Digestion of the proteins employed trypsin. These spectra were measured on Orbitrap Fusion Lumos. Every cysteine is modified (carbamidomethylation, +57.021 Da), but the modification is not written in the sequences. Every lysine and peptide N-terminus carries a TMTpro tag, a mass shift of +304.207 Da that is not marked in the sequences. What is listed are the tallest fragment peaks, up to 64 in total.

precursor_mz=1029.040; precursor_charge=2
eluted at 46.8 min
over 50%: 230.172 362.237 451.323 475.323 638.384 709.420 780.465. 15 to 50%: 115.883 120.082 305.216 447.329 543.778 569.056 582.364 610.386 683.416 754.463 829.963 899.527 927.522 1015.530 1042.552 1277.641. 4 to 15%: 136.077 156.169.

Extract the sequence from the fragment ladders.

Taking the precursor at m/z 1029.040 with its charge of 2+, we get a neutral mass of 2056.065 Da.

Reading the y ions from the C-terminus, with water plus a proton (19.018) as the start:
y1 451.323: +432.305 = K(+304.21)
y2 582.364: +131.041 = M
y3 683.416: +101.052 = T
y4 754.463: +71.047 = A
y6 1015.530: +261.067 = perhaps C(+57.02) + T, or M(+15.99) + N (order unknown)
y8 1277.641: +262.111 = perhaps D + F (order unknown)
Remaining mass between the last y ion and MH+: 779.43 = an unread stretch

Series: b; read from: N-terminus; start: a proton (1.007):
b1 362.237: +361.230 = G with the terminal +304.21
b2 475.323: +113.086 = L/I
b3 638.384: +163.061 = Y
b4 709.420: +71.036 = A
b5 780.465: +71.045 = A
b6 927.522: +147.057 = F
b7 1042.552: +115.030 = D

So far the sequence reads GLYAAFD[261.067 Da]ATMK, with masses in place of the unread parts. Each L may be isoleucine.

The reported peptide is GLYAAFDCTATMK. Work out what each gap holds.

261.067: C(cam)T, 261.078 by calculation
The peptide's calculated mass is 2056.062 Da.

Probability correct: 0.99
Labelled peaks: 780.465 = b5, 709.420 = b4, 638.384 = b3, 451.323 = y1, 362.237 = b1, 475.323 = b2, 683.416 = y3, 1042.552 = b7, 582.364 = y2, 447.329 = a2, 305.216 = whole tag, 610.386 = a3, 1277.641 = y8, 1015.530 = y6, 927.522 = b6, 754.463 = y4, 120.082 = imm F, 136.077 = imm Y